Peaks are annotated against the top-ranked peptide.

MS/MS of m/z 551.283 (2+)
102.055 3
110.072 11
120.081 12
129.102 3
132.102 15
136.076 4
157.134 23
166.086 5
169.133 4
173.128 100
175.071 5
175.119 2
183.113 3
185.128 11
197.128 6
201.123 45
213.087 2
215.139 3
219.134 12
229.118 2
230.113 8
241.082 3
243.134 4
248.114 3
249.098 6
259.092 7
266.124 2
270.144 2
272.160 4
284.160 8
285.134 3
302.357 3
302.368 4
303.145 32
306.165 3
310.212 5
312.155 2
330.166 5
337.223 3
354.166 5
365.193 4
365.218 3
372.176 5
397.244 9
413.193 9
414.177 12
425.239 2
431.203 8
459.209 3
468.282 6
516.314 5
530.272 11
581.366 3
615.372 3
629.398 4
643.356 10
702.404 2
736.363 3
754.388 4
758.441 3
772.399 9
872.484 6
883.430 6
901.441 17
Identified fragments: y1 166.086 | y2 303.145 | y3 431.203 | y4 530.272 | y5 643.356 | y6 772.399 | y7 901.441 | b2 201.123 | b3 330.166 | b4 459.209 | y2-H2O 285.134 | y3-H2O 413.193 | y3-NH3 414.177 | y6-H2O 754.388 | y7-H2O 883.430 | b2-H2O 183.113 | b3-H2O 312.155 | a2 173.128 | internal LE-CO 215.139 | internal EE-H2O 241.082 | internal LE 243.134 | internal EE 259.092 | internal QH 266.124 | internal LEE-H2O 354.166 | internal VQH 365.193 | internal LEE 372.176 | imm(E) 102.055 | imm(H) 110.072 | imm(F) 120.081
Proposed peptide: SLEELVQHF
Certainty: secure
Modifications: none | Molecular formula: C50H76N12O16 | Calculated mass: 1100.5502 Da | Bond coverage: 7 of 8 | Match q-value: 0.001 | Specificity: one end was not made by the enzyme | Residues the ladder does not order: S1-L2

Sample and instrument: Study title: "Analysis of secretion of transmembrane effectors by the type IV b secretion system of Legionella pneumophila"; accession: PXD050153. The sample was obtained from Legionella pneumophila. Proteolysis was carried out with trypsin. Setup: Q Exactive, HCD.